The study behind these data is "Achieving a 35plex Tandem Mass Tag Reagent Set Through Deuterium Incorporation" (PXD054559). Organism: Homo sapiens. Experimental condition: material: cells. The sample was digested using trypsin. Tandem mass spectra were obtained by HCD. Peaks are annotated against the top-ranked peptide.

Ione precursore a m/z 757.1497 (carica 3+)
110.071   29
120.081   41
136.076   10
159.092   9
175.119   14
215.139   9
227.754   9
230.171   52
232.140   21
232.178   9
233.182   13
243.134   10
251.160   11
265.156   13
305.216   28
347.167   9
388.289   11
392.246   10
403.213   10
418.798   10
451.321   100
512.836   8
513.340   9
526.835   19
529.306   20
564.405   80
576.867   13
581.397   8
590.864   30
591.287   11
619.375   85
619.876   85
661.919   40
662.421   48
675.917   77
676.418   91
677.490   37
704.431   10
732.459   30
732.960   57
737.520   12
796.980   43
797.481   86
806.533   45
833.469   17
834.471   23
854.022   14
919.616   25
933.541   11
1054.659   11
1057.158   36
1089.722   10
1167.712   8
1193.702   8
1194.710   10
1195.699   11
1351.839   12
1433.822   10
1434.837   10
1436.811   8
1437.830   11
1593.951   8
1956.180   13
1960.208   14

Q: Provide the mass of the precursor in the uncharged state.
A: Neutral mass = 3 × (m/z − 1.00728) = 2268.427 Da.

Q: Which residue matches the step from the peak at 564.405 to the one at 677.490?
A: They sit 113.085 apart, and that matches leucine or isoleucine (L/I) (residue mass 113.084).

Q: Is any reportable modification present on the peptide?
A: Yes, namely a TMTpro tag on the N-terminus, a TMTpro tag on K1 and a TMTpro tag on K12.

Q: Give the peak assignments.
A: 451.321 [y1], 676.418 [b7²⁺ 13C], 619.876 [b6²⁺ 13C], 619.375 [b6²⁺], 564.405 [y2], 675.917 [b7²⁺], 806.533 [y4], 796.980 [b9²⁺], 677.490 [y3], 590.864 [b5²⁺], 732.459 [b8²⁺], 305.216 [tag ion], 919.616 [y5], 526.835 [b4²⁺], 737.520 [b1], 418.798 [b2²⁺], 1089.722 [y7]

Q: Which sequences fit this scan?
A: [TMTpro]-K[TMTpro]VSEQGLIEILK[TMTpro] (prob. 99%)

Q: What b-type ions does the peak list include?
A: b1, b2, b4, b5, b6, b7, b8 and b9.

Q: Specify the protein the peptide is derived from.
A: Programmed cell death protein 5 (PDCD5, O14737), residues 86 to 97.